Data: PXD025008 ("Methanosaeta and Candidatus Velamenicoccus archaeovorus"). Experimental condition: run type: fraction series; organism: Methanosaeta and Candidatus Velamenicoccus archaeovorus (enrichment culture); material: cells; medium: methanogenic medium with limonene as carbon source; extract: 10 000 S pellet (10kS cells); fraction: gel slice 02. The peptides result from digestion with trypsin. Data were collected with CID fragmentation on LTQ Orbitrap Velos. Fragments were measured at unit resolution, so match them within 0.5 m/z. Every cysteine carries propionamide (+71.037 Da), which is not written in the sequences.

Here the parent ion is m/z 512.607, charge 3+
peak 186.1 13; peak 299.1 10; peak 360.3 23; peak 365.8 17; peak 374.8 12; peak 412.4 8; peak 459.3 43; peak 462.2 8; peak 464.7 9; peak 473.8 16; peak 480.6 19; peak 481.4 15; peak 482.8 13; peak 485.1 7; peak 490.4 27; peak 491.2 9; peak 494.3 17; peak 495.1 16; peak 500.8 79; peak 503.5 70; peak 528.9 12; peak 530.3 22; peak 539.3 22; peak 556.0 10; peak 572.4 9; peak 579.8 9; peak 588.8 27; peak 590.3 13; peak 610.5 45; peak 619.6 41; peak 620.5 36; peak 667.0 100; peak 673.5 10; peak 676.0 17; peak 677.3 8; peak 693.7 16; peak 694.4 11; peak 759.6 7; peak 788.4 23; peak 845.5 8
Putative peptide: GQIYQSADTLVGVGK, probability 99%
Modifications: none
Formula: C67H110N18O23
Calculated mass: 1534.7991 Da
Bond coverage: 11 of 14
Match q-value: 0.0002
Precursor neutral mass: 1534.799 Da
Peak identities: b2 at 186.1, b3 at 299.1, y4 at 360.3, b7-H2O++ at 365.8, b7++ at 374.8, y5 at 459.3, b4 at 462.2, y10-H2O++ at 464.7, y10++ or b9-H2O++ at 473.8, b9++ at 482.8, y11-H2O++ at 528.9, b10-H2O++ at 530.3, b10++ at 539.3, y6 at 572.4, b11-H2O++ at 579.8, b11++ at 588.8, b5 at 590.3, y12-H2O++ at 610.5, y12++ at 619.6, b13++ at 667.0, y7 at 673.5, y13++ at 676.0, b6 at 677.3, y8 at 788.4